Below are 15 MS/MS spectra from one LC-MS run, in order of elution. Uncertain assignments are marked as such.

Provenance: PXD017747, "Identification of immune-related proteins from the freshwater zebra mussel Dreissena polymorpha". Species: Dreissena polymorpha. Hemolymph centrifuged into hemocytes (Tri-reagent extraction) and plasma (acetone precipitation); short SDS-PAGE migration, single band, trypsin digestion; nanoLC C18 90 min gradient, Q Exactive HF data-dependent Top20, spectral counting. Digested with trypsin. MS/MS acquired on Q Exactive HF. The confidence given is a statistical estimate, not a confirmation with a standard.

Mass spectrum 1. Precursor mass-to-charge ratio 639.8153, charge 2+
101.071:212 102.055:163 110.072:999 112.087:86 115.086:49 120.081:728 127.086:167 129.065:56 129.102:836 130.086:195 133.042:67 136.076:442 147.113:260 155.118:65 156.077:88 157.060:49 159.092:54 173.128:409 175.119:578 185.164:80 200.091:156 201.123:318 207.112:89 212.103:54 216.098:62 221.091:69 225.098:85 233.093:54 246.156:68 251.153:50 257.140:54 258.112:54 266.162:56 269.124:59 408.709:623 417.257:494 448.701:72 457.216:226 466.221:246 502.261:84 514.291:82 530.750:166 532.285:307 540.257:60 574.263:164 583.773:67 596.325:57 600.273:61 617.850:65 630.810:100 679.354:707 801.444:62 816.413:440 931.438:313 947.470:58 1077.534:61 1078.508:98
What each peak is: 175.119 (y1) | 417.257 (y3) | 532.285 (y4) | 679.354 (y5) | 816.413 (y6) | 408.709 (y6++) | 931.438 (y7) | 466.221 (y7++) | 1078.508 (y8) | 201.123 (b2) | 600.273 (b5) | 457.216 (y7-H2O++) | 530.750 (y8-H2O++) | 574.263 (y9-H2O++) | 173.128 (a2) | 630.810 (precursor-H2O++) | 110.072 (immonium H) | 112.087 (immonium R-NH3) | 120.081 (immonium F)
Suggested sequence: LSFN(deam)HFDKNR, 0.99
Intensity explained: 62%
Backbone bonds with an ion: 7 of 9
Source protein: F-actin cross-linking protein (DPMN_090261, A0A9D4KXE1)
Position in protein: 751-760
Protein's organism: Dreissena polymorpha

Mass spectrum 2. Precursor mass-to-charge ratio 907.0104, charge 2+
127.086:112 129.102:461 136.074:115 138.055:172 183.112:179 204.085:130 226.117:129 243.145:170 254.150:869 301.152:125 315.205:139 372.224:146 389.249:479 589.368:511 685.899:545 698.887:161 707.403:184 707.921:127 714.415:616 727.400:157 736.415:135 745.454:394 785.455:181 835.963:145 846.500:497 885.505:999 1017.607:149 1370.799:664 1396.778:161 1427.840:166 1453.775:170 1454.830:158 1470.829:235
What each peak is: no assignments
Suggested sequence: unidentified

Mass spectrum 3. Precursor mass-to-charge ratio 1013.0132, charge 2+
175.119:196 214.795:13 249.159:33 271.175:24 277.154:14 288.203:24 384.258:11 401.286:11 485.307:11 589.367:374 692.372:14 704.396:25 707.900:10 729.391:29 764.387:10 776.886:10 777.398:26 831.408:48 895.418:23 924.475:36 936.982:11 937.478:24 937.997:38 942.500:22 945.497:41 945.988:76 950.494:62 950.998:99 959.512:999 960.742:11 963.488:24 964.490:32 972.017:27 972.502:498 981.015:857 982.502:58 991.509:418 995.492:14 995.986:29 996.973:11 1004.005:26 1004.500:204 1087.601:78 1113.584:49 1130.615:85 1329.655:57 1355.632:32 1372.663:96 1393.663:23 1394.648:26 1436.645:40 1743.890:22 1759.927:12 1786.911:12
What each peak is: 175.119 (y1) | 288.203 (y2) | 401.286 (y3) | 589.367 (y5) | 704.396 (y6) | 1130.615 (y10) | 277.154 (b2) | 895.418 (b7) | 1436.645 (b12) | 271.175 (y2-NH3) | 384.258 (y3-NH3) | 485.307 (y4-NH3) | 959.512 (y8-NH3) | 1113.584 (y10-NH3) | 692.372 (y12-NH3++) | 831.408 (b7-CH4SO) | 1372.663 (b12-CH4SO) | 1786.911 (b16-CH4SO) | 249.159 (a2) | 981.015 (precursor-CH4SO++) | 1004.005 (precursor-H2O++) | 1004.500 (precursor-NH3++)
Suggested sequence: LYNSM(ox)NRPGTK(carb)DSTLIR, 0.40

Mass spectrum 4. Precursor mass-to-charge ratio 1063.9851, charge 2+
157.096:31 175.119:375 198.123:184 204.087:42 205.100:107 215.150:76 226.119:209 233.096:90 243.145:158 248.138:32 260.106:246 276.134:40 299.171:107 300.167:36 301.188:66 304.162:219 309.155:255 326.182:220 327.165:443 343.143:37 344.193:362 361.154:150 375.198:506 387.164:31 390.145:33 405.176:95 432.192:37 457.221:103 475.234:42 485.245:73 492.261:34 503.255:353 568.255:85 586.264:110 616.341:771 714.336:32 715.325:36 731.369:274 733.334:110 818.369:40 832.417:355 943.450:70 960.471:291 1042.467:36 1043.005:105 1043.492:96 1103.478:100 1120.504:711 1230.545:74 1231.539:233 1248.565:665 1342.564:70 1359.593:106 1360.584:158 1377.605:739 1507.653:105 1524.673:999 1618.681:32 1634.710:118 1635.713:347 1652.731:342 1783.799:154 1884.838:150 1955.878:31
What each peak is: 175.119 (y1) | 304.162 (y2) | 375.198 (y3) | 503.255 (y4) | 616.341 (y5) | 731.369 (y6) | 832.417 (y7) | 960.471 (y8) | 1120.504 (y9) | 1248.565 (y10) | 1377.605 (y11) | 1524.673 (y12) | 1652.731 (y13) | 243.145 (b2) | 344.193 (b3) | 475.234 (b4) | 485.245 (y4-H2O) | 714.336 (y6-NH3) | 943.450 (y8-NH3) | 1103.478 (y9-NH3) | 1230.545 (y10-H2O) | 1231.539 (y10-NH3) | 1359.593 (y11-H2O) | 1360.584 (y11-NH3) | 1507.653 (y12-NH3) | 1634.710 (y13-H2O) | 1635.713 (y13-NH3) | 226.119 (b2-NH3) | 326.182 (b3-H2O) | 327.165 (b3-NH3) | 457.221 (b4-H2O) | 586.264 (b5-NH3) | 733.334 (b6-NH3) | 215.150 (a2) | 205.100 (internal TM-CO) | 233.096 (internal TM) | 248.138 (internal QF-CO) | 260.106 (internal MQ) | 276.134 (internal QF) | 343.143 (internal TMQ-H2O) | 361.154 (internal TMQ) | 387.164 (internal QFE-H2O) | 390.145 (internal C(cam)QT) | 405.176 (internal QFE) | 432.192 (internal ATMQ)
Suggested sequence: K(carb)ATMQFEQC(cam)QTDLQAER, 0.85
Intensity explained: 87%
Backbone bonds with an ion: 15 of 16
Source protein: Myosin motor domain-containing protein (DPMN_026642, A0A9D4RDQ0)
Position in protein: 1654-1670
Protein's organism: Dreissena polymorpha

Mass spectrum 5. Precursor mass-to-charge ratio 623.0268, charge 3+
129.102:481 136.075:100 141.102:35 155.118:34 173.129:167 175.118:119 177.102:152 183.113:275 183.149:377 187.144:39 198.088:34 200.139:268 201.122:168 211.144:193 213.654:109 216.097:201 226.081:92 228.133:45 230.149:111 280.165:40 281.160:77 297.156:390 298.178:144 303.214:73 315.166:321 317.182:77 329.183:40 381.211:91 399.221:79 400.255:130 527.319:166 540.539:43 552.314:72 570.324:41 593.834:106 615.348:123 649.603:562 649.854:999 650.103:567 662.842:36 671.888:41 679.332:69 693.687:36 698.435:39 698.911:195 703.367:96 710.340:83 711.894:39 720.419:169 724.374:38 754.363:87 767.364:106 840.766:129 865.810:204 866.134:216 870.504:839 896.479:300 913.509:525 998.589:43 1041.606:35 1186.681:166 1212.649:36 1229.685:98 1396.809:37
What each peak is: 175.118 (y1) | 703.367 (y5) | 913.509 (y7) | 1041.606 (y8) | 1229.685 (y10) | 615.348 (y10++) | 671.888 (y11++) | 720.419 (y12++) | 201.122 (b2) | 315.166 (b3) | 896.479 (y7-NH3) | 1212.649 (y10-NH3) | 711.894 (y12-NH3++) | 183.113 (b2-H2O) | 297.156 (b3-H2O) | 173.129 (a2) | 280.165 (internal PIS-H2O) | 298.178 (internal PIS) | 317.182 (internal STK) | 329.183 (internal TNI) | 399.221 (internal PIST) | 527.319 (internal PISTK)
Suggested sequence: VTNIPISTKPIEVEK(carb)R, 0.20; else VTNIPISTK(carb)PIEVEKR, 0.15
The fragments leave the site open.

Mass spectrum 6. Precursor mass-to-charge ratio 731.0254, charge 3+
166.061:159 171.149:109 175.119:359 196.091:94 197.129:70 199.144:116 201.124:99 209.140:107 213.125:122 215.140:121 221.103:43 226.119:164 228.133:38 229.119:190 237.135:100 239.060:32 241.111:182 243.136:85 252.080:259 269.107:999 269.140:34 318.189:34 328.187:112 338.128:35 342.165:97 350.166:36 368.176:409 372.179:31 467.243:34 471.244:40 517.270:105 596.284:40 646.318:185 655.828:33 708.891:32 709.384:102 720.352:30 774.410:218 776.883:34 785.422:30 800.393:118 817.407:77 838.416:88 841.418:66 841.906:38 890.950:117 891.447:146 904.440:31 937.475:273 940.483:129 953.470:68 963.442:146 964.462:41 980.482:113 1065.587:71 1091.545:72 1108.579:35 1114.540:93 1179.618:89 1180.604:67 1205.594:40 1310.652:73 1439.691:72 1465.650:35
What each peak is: no assignments
Suggested sequence: not identified

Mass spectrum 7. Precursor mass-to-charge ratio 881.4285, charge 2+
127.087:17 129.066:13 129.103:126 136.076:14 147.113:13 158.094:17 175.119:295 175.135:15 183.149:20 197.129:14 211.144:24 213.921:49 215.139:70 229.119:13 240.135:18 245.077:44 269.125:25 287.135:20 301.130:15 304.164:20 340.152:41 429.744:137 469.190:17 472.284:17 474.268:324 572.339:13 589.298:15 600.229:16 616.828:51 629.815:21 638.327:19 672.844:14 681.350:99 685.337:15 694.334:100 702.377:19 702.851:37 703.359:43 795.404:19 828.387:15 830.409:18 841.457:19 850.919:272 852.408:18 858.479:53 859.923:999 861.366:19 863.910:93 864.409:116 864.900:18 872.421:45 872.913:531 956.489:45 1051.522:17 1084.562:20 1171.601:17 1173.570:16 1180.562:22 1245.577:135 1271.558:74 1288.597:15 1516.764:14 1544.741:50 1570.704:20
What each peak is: 175.119 (y1) | 304.164 (y2) | 474.268 (y4) | 589.298 (y5) | 702.377 (y6) | 858.479 (y7) | 429.744 (y7++) | 638.327 (y10++) | 702.851 (y11++) | 1173.570 (b9) | 1288.597 (b10) | 158.094 (y1-NH3) | 287.135 (y2-NH3) | 841.457 (y7-NH3) | 956.489 (y8-NH3) | 629.815 (y10-NH3++) | 694.334 (y11-NH3++) | 340.152 (b3-H2O) | 469.190 (b4-H2O) | 600.229 (b5-H2O) | 1271.558 (b10-NH3) | 1570.704 (b13-NH3) | 215.139 (a2) | 872.421 (precursor-H2O++) | 872.913 (precursor-NH3++) | 229.119 (internal LD) | 245.077 (internal DE) | 703.359 (y11++ 13C)
Suggested sequence: ELDEMK(carb)DRLDAVER, 0.85
Intensity explained: 46%
Backbone bonds with an ion: 8 of 13
Source protein: Myosin motor domain-containing protein (DPMN_026642, A0A9D4RDQ0)
Position in protein: 1384-1397
Protein's organism: Dreissena polymorpha

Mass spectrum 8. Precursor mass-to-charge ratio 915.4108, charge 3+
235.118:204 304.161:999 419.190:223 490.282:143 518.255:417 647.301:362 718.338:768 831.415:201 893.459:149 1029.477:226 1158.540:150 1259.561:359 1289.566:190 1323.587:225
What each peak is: 304.161 (y2) | 419.190 (y3) | 518.255 (y4) | 647.301 (y5) | 718.338 (y6) | 831.415 (y7) | 1323.587 (y11) | 490.282 (b5) | 1289.566 (b13-H2O) | 235.118 (internal PH)
Suggested sequence: IAPHAPSEGDNMSITEDM(ox)IAEVDER as its M+1 isotope, 0.80; else IAPHAPSEGDNM(ox)SITEDMIAEVDER as its M+1 isotope, 0.05
The fragments leave the site open.
Source protein: Ankyrin (DPMN_032705, A0A9D4RI74)
Position in protein: 666-690
Protein's organism: Dreissena polymorpha

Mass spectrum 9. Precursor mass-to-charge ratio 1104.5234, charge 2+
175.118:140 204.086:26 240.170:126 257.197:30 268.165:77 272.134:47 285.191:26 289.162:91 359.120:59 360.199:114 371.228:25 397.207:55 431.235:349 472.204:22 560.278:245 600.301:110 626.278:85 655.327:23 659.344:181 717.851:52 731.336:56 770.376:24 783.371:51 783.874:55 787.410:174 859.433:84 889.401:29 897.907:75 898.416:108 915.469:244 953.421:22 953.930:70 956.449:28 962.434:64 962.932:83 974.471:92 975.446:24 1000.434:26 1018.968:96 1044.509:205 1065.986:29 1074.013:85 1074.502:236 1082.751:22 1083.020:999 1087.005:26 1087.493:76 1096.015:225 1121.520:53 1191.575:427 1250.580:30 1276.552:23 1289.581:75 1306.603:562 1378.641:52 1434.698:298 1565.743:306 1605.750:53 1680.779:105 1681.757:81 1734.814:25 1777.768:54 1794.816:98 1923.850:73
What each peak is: 175.118 (y1) | 289.162 (y2) | 360.199 (y3) | 431.235 (y4) | 560.278 (y5) | 659.344 (y6) | 787.410 (y7) | 915.469 (y8) | 1044.509 (y9) | 1191.575 (y10) | 1306.603 (y11) | 1434.698 (y12) | 717.851 (y12++) | 1565.743 (y13) | 783.371 (y13++) | 1680.779 (y14) | 1794.816 (y15) | 897.907 (y15++) | 1923.850 (y16) | 962.434 (y16++) | 1018.968 (y17++) | 285.191 (b2) | 889.401 (b14++) | 272.134 (y2-NH3) | 770.376 (y7-NH3) | 1289.581 (y11-NH3) | 1777.768 (y15-NH3) | 953.421 (y16-H2O++) | 953.930 (y16-NH3++) | 268.165 (b2-NH3) | 397.207 (b3-NH3) | 626.278 (b5-NH3) | 1000.434 (b8-NH3) | 1276.552 (b10-NH3) | 257.197 (a2) | 1096.015 (precursor-NH3++) | 359.120 (internal END) | 472.204 (internal LEND) | 783.874 (y13++ 13C) | 898.416 (y15++ 13C) | 962.932 (y16++ 13C)
Suggested sequence: (carb)-KLENDMKDFEQQVEAANR, 0.90
Intensity explained: 69%
Backbone bonds with an ion: 17 of 17
Source protein: Myosin motor domain-containing protein (DPMN_026642, A0A9D4RDQ0)
Position in protein: 1514-1531
Protein's organism: Dreissena polymorpha

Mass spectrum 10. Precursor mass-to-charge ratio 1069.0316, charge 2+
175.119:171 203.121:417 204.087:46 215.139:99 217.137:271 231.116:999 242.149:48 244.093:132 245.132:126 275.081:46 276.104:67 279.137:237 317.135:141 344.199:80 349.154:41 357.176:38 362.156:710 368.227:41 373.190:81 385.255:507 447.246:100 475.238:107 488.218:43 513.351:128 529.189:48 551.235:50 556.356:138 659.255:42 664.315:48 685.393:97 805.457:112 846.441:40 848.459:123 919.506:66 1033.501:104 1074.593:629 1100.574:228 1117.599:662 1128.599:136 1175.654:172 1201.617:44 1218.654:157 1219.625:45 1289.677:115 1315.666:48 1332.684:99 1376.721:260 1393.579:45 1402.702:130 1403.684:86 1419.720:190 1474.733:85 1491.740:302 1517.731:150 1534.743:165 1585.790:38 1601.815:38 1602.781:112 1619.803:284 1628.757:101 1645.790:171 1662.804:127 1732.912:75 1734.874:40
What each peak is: 175.119 (y1) | 385.255 (y3) | 556.356 (y4) | 685.393 (y5) | 848.459 (y6) | 919.506 (y7) | 1117.599 (y9) | 1218.654 (y10) | 1332.684 (y11) | 1419.720 (y12) | 1534.743 (y13) | 1662.804 (y14) | 231.116 (b2) | 362.156 (b3) | 475.238 (b4) | 368.227 (y3-NH3) | 1100.574 (y9-NH3) | 1201.617 (y10-NH3) | 1315.666 (y11-NH3) | 1402.702 (y12-NH3) | 1517.731 (y13-NH3) | 1645.790 (y14-NH3) | 203.121 (a2) | 447.246 (a4) | 217.137 (internal MI-CO) | 242.149 (internal IQ) | 244.093 (internal QD) | 245.132 (internal MI) | 344.199 (internal VMI) | 357.176 (internal IQD) | 373.190 (internal MIQ) | 488.218 (internal MIQD)
Suggested sequence: MVMIQDSNTPTAYEK(carb)PLR, 0.90
Intensity explained: 63%
Backbone bonds with an ion: 14 of 17

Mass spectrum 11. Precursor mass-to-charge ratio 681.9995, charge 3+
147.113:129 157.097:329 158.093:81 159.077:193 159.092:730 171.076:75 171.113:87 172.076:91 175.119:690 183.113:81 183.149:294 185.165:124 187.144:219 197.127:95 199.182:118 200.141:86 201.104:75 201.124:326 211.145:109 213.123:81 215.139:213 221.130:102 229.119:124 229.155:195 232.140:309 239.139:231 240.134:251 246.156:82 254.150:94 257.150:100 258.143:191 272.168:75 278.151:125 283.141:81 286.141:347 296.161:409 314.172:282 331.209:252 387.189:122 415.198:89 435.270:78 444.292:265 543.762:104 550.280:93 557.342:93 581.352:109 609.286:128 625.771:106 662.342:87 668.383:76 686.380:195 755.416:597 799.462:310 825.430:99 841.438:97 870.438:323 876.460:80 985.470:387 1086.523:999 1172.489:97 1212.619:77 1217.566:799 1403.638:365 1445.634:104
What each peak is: 175.119 (y1) | 232.140 (y2) | 331.209 (y3) | 444.292 (y4) | 581.352 (y5) | 668.383 (y6) | 755.416 (y7) | 870.438 (y8) | 985.470 (y9) | 1086.523 (y10) | 543.762 (y10++) | 1217.566 (y11) | 609.286 (y11++) | 1403.638 (y12) | 257.150 (b2) | 314.172 (b3) | 158.093 (y1-NH3) | 239.139 (b2-H2O) | 296.161 (b3-H2O) | 1445.634 (b13-H2O) | 229.155 (a2) | 157.097 (internal GV) | 159.077 (internal TG) | 201.124 (internal VE-CO) | 229.119 (internal VE) | 240.134 (internal TGV-H2O) | 258.143 (internal TGV) | 286.141 (internal GVE) | 387.189 (internal TGVE) | 415.198 (internal EVW) | 159.092 (immonium W)
Suggested sequence: (ac)-ITGVEVWMTDDSSHLVGR, 0.85
Intensity explained: 71%
Backbone bonds with an ion: 14 of 17
Source protein: Jacalin-type lectin domain-containing protein (DPMN_032081, A0A9D4M163)
Position in protein: 81-98
Protein's organism: Dreissena polymorpha

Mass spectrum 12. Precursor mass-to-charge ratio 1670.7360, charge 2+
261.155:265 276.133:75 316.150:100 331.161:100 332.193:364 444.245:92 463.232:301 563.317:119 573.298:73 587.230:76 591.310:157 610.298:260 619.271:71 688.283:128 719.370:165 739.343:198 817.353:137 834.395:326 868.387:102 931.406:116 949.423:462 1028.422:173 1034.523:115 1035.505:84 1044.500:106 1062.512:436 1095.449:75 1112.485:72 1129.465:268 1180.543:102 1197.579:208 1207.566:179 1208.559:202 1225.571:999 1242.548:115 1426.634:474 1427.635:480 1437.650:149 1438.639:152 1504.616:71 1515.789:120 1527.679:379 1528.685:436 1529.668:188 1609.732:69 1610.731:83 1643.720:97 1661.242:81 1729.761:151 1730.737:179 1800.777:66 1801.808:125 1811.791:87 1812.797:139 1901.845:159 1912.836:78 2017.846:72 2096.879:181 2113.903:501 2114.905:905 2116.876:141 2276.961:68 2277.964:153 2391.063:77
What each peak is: 261.155 (y3) | 332.193 (y4) | 463.232 (y5) | 610.298 (y6) | 739.343 (y7) | 868.387 (y8) | 1028.422 (y9) | 1129.465 (y10) | 1242.548 (y11) | 1426.634 (y13) | 1527.679 (y14) | 1800.777 (y17) | 2113.903 (y20) | 2276.961 (y21) | 331.161 (b3) | 444.245 (b4) | 591.310 (b5) | 719.370 (b6) | 834.395 (b7) | 949.423 (b8) | 1062.512 (b9) | 1225.571 (b10) | 1437.650 (b12) | 1609.732 (b14) | 1811.791 (b16) | 1912.836 (b17) | 1438.639 (b25++) | 2096.879 (y20-NH3) | 573.298 (b5-H2O) | 931.406 (b8-H2O) | 1044.500 (b9-H2O) | 1207.566 (b10-H2O) | 1208.559 (b10-NH3) | 563.317 (a5) | 1197.579 (a10) | 1661.242 (precursor-NH3++) | 276.133 (internal FQ) | 316.150 (internal SDL) | 587.230 (internal PDTASD) | 1427.635 (y13 13C) | 1528.685 (y14 13C) | 1610.731 (b14 13C) | 1812.797 (b16 13C) | 2114.905 (y20 13C) | 2277.964 (y21 13C)
Suggested sequence: KSDLFQDDLYPDTASDTPSLTC(cam)EEFMAGGK as its M+2 isotope, 0.99
Intensity explained: 83%
Backbone bonds with an ion: 22 of 29
Source protein: Coronin (DPMN_178952, A0A9D4EDQ1)
Position in protein: 353-382
Protein's organism: Dreissena polymorpha

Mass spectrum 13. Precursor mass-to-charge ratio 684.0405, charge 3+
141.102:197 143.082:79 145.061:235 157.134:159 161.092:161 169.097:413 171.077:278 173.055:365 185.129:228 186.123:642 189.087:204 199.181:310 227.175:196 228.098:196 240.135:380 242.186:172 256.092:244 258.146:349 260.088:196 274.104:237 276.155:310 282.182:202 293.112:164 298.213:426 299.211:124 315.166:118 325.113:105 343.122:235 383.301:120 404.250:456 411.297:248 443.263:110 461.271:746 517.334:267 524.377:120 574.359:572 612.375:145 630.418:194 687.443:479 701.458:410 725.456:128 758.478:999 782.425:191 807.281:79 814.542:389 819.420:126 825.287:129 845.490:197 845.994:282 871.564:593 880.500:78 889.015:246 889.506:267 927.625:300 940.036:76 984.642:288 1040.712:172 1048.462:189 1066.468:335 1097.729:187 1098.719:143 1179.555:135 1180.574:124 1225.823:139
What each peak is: 276.155 (y2) | 461.271 (y3) | 574.359 (y4) | 687.443 (y5) | 758.478 (y6) | 871.564 (y7) | 984.642 (y8) | 1097.729 (y9) | 1225.823 (y10) | 845.490 (y14++) | 889.015 (y15++) | 173.055 (b2) | 274.104 (b3) | 825.287 (b8) | 1066.468 (b10) | 1179.555 (b11) | 258.146 (y2-H2O) | 443.263 (y3-H2O) | 880.500 (y15-NH3++) | 256.092 (b3-H2O) | 343.122 (b4-H2O) | 807.281 (b8-H2O) | 1048.462 (b10-H2O) | 145.061 (a2) | 157.134 (internal LA-CO) | 161.092 (internal TS-CO) | 171.077 (internal TS-H2O) | 185.129 (internal LA) | 189.087 (internal TS) | 199.181 (internal LL-CO) | 227.175 (internal LL) | 242.186 (internal KL) | 260.088 (internal SGD) | 293.112 (internal YE) | 298.213 (internal LLA) | 315.166 (internal K(cam)E) | 411.297 (internal LLLA) | 845.994 (y14++ 13C)
Suggested sequence: GDTSGDYEKLLLALIK(cam)EK, 0.65; else GDTSGDYEKLLLALIKEK(cam), 0.05
The fragments leave the site open.

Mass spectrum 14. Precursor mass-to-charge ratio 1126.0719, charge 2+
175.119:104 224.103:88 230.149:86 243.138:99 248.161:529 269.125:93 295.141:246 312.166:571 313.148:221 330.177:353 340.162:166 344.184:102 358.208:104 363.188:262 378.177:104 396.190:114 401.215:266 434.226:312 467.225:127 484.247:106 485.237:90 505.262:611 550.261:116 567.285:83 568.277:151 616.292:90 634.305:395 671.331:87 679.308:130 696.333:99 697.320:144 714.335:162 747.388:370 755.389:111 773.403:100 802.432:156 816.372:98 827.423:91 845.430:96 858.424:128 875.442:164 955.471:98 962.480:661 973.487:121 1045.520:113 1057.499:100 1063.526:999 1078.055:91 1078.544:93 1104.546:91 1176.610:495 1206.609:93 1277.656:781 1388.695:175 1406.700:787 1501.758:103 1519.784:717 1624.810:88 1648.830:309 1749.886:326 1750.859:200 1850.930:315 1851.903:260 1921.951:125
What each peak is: 248.161 (y2) | 363.188 (y3) | 434.226 (y4) | 505.262 (y5) | 634.305 (y6) | 747.388 (y7) | 875.442 (y8) | 962.480 (y9) | 1063.526 (y10) | 1176.610 (y11) | 1277.656 (y12) | 1406.700 (y13) | 1519.784 (y14) | 1648.830 (y15) | 1749.886 (y16) | 1850.930 (y17) | 1921.951 (y18) | 330.177 (b3) | 401.215 (b4) | 845.430 (b8) | 230.149 (y2-H2O) | 616.292 (y6-H2O) | 858.424 (y8-NH3) | 1045.520 (y10-H2O) | 1388.695 (y13-H2O) | 312.166 (b3-H2O) | 313.148 (b3-NH3) | 484.247 (b5-H2O) | 485.237 (b5-NH3) | 714.335 (b7-H2O) | 827.423 (b8-H2O) | 344.184 (internal TEL)
Suggested sequence: ASK(carb)ATTELETLTSQLEAADTK, 0.90
Intensity explained: 74%
Backbone bonds with an ion: 17 of 20

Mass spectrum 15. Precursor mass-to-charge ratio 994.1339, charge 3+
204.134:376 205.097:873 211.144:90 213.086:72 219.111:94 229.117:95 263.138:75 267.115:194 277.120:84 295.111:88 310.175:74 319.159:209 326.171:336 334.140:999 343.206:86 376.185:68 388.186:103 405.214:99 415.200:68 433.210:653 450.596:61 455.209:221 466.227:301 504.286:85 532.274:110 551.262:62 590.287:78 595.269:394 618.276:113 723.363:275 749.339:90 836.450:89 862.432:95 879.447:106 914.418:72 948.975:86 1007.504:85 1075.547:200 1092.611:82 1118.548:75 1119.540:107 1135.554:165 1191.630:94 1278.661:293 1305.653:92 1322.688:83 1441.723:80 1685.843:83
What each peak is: no assignments
Suggested sequence: unassigned